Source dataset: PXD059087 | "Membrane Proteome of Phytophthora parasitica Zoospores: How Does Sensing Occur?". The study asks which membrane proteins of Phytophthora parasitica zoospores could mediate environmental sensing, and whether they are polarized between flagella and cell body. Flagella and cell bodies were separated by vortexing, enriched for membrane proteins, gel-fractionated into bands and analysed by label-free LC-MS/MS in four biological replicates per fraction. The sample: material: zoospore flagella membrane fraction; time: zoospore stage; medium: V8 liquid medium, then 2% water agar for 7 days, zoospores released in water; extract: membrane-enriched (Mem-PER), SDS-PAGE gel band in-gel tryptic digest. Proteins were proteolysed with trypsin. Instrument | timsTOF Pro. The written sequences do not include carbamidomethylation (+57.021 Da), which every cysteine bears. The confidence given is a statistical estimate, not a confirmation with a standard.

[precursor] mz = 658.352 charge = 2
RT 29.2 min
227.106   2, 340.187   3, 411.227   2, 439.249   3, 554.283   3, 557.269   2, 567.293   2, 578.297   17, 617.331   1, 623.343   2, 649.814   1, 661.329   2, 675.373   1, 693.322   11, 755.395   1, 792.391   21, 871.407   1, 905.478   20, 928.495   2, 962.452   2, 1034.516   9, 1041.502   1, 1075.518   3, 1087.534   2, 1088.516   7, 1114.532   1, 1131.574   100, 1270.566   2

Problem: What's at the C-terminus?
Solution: That is lysine (K).

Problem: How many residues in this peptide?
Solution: Its length is 13 residues.

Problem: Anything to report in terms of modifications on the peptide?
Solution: Nope.

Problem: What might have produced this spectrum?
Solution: ALPEIVDPYGGGK
Confidence in the match: high, 99%

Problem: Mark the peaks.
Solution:
m/z 578.297: y6
m/z 693.322: y7
m/z 792.391: y8
m/z 905.478: y9
m/z 1034.516: y10
m/z 1131.574: y11
m/z 411.227: b4
m/z 1114.532: y11-NH3
m/z 227.106: PE internal
m/z 340.187: LPE internal
m/z 554.283: PEIVD internal